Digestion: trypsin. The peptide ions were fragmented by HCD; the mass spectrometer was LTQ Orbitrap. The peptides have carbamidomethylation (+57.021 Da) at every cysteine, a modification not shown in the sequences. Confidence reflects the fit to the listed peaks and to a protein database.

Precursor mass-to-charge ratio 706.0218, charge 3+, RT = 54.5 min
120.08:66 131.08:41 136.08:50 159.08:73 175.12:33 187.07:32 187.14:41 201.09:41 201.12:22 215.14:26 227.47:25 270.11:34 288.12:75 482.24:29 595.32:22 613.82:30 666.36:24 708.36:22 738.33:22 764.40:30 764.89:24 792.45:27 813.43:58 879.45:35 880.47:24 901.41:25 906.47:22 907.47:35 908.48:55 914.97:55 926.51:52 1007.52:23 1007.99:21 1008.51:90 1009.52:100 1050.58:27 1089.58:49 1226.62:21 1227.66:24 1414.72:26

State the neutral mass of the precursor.
Applying (m/z − 1.00728) × 3 yields 2115.044 Da.

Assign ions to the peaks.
{"y1 +R": 175.12, "y4 +GSY": 482.24, "y5 +L": 595.32, "y6 +A": 666.36, "y7 +F": 813.43, "y8 +L": 926.51, "y9 +Y": 1089.58, "y10 +H": 1226.62, "y10^2": 613.82, "y12 +TS": 1414.72, "y13^2 +I": 764.40, "y15^2 +ET": 879.45, "y16^2 +A": 914.97, "y18^2 +GE": 1007.99, "b2 +TG": 159.08, "b3 +E": 288.12, "y16-NH3^2": 906.47, "b3-H2O": 270.11, "a2": 131.08, "internal-GE": 187.07, "internal-TI-CO": 187.14, "internal-EA": 201.09, "internal-TI": 215.14, "imm(F)": 120.08, "imm(Y)": 136.08}

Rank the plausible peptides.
{"TGEAETITSHYLFALGSYR": "very strong"}

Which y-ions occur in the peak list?
y1, y4, y5, y6, y7, y8, y9, y10, y12, y13, y15, y16 and y18.

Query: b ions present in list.
b2 and b3.

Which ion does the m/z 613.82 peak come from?
m/z 613.82 is labelled y10^2, which refers to the last 10 residues (HYLFALGSYR), charge 2+.